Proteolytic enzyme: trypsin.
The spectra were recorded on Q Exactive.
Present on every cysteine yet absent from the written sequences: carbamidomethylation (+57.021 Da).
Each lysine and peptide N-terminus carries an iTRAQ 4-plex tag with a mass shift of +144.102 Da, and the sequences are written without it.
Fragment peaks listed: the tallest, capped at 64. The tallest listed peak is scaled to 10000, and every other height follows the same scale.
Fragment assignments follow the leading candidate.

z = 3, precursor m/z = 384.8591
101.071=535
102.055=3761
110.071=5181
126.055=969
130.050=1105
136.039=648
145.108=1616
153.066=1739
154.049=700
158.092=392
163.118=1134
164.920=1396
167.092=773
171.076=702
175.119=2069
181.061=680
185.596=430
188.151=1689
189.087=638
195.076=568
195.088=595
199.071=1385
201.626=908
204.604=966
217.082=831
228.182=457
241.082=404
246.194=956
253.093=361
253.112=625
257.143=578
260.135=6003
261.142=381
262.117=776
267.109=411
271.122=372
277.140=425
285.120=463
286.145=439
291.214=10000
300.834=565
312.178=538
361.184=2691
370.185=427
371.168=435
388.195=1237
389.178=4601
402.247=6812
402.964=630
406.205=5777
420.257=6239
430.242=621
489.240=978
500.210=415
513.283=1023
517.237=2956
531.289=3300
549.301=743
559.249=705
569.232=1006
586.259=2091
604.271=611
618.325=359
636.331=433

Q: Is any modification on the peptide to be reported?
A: None to report.

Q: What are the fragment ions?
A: 291.214: y1, 420.257: y2, 549.301: y3, 636.331: y4, 260.135: b1, 389.178: b2, 517.237: b3, 604.271: b4, 402.247: y2-H2O, 201.626: y2-H2O²⁺, 531.289: y3-H2O, 618.325: y4-H2O, 371.168: b2-H2O, 500.210: b3-NH3, 586.259: b4-H2O, 361.184: a2, 489.240: a3, 189.087: internal-SE-CO, 199.071: internal-SE-H2O, 217.082: internal-SE, 101.071: immonium Q, 102.055: immonium E, 145.108: whole tag

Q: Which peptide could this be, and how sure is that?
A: DEQSEEK (near certain)